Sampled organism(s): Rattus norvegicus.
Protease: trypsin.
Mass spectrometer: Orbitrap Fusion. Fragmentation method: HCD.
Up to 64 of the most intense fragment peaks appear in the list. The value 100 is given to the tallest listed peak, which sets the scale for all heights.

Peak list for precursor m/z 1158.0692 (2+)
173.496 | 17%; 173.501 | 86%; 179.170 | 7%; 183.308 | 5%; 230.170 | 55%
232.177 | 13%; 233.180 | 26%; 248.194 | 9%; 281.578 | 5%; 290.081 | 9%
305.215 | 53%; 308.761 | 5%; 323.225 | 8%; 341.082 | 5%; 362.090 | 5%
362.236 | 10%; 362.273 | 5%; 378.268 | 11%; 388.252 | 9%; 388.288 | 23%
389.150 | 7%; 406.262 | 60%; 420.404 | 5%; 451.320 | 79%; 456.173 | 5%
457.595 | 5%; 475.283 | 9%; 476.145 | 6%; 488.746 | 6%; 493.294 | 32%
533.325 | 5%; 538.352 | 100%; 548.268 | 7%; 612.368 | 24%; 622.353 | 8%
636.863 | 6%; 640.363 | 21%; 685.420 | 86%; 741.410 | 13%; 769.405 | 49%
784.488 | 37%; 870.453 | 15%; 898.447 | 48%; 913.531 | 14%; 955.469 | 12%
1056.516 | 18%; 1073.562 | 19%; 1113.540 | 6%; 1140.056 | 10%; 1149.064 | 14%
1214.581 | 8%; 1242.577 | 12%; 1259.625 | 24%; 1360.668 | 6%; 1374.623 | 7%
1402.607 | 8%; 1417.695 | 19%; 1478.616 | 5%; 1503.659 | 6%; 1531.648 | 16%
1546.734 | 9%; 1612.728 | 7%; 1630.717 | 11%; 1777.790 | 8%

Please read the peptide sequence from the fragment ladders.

Precursor m/z = 1158.0692, charge = 2+, neutral mass = 2314.124 Da.

y series | from C-terminus | start H2O + H+ (19.018):
y1 451.320: +432.302 = K(+304.21)
y2 538.352: +87.032 = S
y3 685.420: +147.068 = F
y4 784.488: +99.068 = V
y5 913.531: +129.043 = E
y6 1073.562: +160.031 = C(+57.02)
y? 1259.625: +186.063 = possibly W, or A + D, or E + G (order not shown)
y? 1360.668: +101.043 = T
y? 1417.695: +57.027 = G
y? 1546.734: +129.039 = E
Delta (MH+ - last y): 768.40 = an unresolved gap

b series (read from the N-terminus; start 1.007, a proton):
b1 406.262: +405.255 = T with the terminal +304.21
b2 493.294: +87.032 = S
b3 640.363: +147.069 = F
b4 769.405: +129.042 = E
b5 898.447: +129.042 = E
b6 955.469: +57.022 = G
b7 1056.516: +101.047 = T
b8 1113.540: +57.024 = G
b9 1242.577: +129.037 = E
b10 1402.607: +160.030 = C(+57.02)
b11 1531.648: +129.041 = E
b12 1630.717: +99.069 = V
b13 1777.790: +147.073 = F
Last b -> MH+ - H2O (whole peptide): 519.33 = possibly K(+304.21) + S (order not shown)

The peptide that matches is (+304.21)-TSFEEGTGEC(+57.02)EVFSK(+304.21), with a calculated mass of 2314.128 Da.

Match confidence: almost certain
Peak labels: 538.35 [y2] | 685.42 [y3] | 451.32 [y1] | 406.26 [b1] | 305.22 [cleaved tag] | 769.41 [b4] | 898.45 [b5] | 784.49 [y4] | 493.29 [b2] | 1259.63 [y8] | 612.37 [a3] | 640.36 [b3] | 1417.70 [y10] | 1073.56 [y6] | 1056.52 [b7] | 1531.65 [b11] | 870.45 [a5] | 913.53 [y5] | 1149.06 [parent-H2O²⁺] | 741.41 [a4] | 1242.58 [b9] | 955.47 [b6] | 378.27 [a1] | 1630.72 [b12] | 475.28 [b2-H2O] | 290.08 [EC(+57.02) internal] | 1546.73 [y11] | 1402.61 [b10] | 1214.58 [a9] | 1777.79 [b13] | 622.35 [b3-H2O] | 1374.62 [a10] | 389.15 [C(+57.02)EV internal] | 1360.67 [y9] | 1503.66 [a11] | 1113.54 [b8] | 476.15 [GEC(+57.02)E internal]